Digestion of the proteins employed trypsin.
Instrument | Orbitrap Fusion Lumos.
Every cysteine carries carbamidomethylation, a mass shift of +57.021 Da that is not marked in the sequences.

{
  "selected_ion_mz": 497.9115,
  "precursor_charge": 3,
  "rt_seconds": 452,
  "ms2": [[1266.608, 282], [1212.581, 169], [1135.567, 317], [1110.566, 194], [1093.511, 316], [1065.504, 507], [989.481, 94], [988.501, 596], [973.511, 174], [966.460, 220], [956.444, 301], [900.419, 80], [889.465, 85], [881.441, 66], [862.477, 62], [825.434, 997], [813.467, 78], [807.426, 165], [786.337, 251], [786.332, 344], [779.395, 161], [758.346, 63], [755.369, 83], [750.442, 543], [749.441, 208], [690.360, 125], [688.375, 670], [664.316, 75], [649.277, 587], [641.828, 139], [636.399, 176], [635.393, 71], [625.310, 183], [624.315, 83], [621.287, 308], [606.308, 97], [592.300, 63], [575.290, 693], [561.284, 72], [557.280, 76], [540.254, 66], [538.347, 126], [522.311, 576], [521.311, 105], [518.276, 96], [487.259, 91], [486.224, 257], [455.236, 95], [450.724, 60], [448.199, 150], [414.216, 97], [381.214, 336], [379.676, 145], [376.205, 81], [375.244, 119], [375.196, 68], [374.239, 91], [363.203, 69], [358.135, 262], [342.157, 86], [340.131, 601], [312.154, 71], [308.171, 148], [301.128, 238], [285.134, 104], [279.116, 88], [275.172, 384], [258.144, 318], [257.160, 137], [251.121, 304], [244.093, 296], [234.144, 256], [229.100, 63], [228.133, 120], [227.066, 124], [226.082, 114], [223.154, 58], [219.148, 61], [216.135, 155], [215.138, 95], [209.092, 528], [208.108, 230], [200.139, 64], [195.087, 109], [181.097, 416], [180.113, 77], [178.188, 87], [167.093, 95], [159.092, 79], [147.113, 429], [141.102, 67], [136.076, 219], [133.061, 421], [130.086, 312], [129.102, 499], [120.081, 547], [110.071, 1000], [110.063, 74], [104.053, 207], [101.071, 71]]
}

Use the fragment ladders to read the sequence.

The precursor sits at m/z 497.9115 with charge 3+, so the neutral mass is 1490.713 Da.

Beginning at water plus a proton (19.018), read the y ions from the C-terminus:
y1 147.113: +128.095 = K
y2 234.144: +87.031 = S
y3 381.214: +147.070 = F
y4 518.276: +137.062 = H
y5 575.290: +57.014 = G
y6 688.375: +113.085 = L/I
y7 825.434: +137.059 = H
y8 988.501: +163.067 = Y
y9 1135.567: +147.066 = F
y10 1266.608: +131.041 = M
Interval from the last y ion to the full peptide (MH+): 225.11 = a gap (could be P + Q, in either order)

Putting the steps together: [225.11]MFYHLGHFSK. This is not a full sequence. L = Leu or Ile.

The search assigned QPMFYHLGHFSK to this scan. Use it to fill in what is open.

QP accounts for the 225.11 gap (calc. 225.111).
Total: 1490.713 Da calculated, 1490.713 Da from the precursor.

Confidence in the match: confident, 99%
Matched peaks:
| m/z | ion |
|---|---|
| 101.071 | a1+ |
| 104.053 | immonium M |
| 110.071 | immonium H |
| 120.081 | immonium F |
| 129.102 | y1-H2O+ |
| 130.086 | y1-NH3+ |
| 136.076 | immonium Y |
| 147.113 | y1+ |
| 167.093 | int GH-CO |
| 195.087 | int GH |
| 208.108 | b2-H2O+ |
| 209.092 | b2-NH3+ |
| 216.135 | y2-H2O+ |
| 229.100 | int PM |
| 234.144 | y2+ |
| 251.121 | int MF-CO |
| 279.116 | int MF |
| 285.134 | int HF |
| 301.128 | int YH |
| 308.171 | int HLG |
| 340.131 | b3-NH3+ |
| 342.157 | int GHF |
| 363.203 | y3-H2O+ |
| 381.214 | y3+ |
| 414.216 | int YHL |
| 448.199 | int FYH |
| 486.224 | b4-H2O+ |
| 518.276 | y4+ |
| 557.280 | y5-H2O+ |
| 561.284 | int FYHL |
| 575.290 | y5+ |
| 621.287 | b10-NH3++ |
| 649.277 | b5-H2O+ |
| 688.375 | y6+ |
| 786.337 | b6-H2O+ |
| 807.426 | y7-H2O+ |
| 825.434 | y7+ |
| 900.419 | b7-NH3+ |
| 956.444 | b8-H2O+ |
| 988.501 | y8+ |
| 1093.511 | b9-H2O+ |
| 1135.567 | y9+ |
| 1266.608 | y10+ |